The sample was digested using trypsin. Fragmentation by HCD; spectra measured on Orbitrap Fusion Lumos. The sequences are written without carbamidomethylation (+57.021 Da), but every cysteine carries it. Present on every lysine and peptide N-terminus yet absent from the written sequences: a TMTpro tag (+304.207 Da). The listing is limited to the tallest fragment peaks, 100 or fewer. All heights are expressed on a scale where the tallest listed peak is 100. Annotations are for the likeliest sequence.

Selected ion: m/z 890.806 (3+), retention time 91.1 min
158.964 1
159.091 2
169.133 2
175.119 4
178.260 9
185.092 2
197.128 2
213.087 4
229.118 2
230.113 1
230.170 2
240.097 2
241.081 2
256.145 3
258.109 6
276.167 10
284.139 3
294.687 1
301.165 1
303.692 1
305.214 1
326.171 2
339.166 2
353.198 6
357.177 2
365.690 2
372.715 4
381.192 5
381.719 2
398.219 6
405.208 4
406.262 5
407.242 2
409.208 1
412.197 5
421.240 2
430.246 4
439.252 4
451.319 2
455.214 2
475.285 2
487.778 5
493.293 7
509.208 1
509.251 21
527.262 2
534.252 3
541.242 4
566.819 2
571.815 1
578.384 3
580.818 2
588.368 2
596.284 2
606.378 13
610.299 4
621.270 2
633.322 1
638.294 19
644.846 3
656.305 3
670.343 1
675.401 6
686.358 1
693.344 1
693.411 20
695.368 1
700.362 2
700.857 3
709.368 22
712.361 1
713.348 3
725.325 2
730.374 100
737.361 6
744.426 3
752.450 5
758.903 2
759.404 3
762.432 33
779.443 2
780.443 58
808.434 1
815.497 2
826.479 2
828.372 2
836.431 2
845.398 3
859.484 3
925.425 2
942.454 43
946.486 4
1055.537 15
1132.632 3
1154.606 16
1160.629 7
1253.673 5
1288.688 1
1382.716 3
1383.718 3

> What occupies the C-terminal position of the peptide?
Arginine (R)

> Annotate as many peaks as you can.
175.119 y_1
276.167 y_2
405.208 y_3
534.252 y_4
633.322 y_5
730.374 y_6
365.690 y_6²⁺
845.398 y_7
942.454 y_8
1055.537 y_9
1154.606 y_10
1253.673 y_11
1382.716 y_12
406.262 b_1
493.293 b_2
606.378 b_3
693.411 b_4
780.443 b_5
1160.629 b_8
1288.688 b_9
712.361 y_6-H2O
713.348 y_6-NH3
357.177 y_6-NH3²⁺
828.372 y_7-NH3
925.425 y_8-NH3
475.285 b_2-H2O
588.368 b_3-H2O
675.401 b_4-H2O
762.432 b_5-H2O
859.484 b_6-H2O
578.384 a_3
752.450 a_5
1132.632 a_8
169.133 PV-CO internal
185.092 SP internal
197.128 PV internal
213.087 PD internal
229.118 EV internal
230.113 QE-CO internal
240.097 QE-H2O internal
256.145 PW-CO internal
258.109 QE internal
284.139 PW internal
326.171 LPD internal
381.192 PPW internal
409.208 PDPV internal
412.197 PWQ internal
455.214 PVEE internal
509.251 PPWQ internal
541.242 PWQE internal
638.294 PPWQE internal
737.361 PPWQEV internal
159.091 W immonium
305.214 tag ion
1383.718 y_12+i

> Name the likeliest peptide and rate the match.
TSLSSPPWQEVVLPDPVEETR
Assignment confidence: secure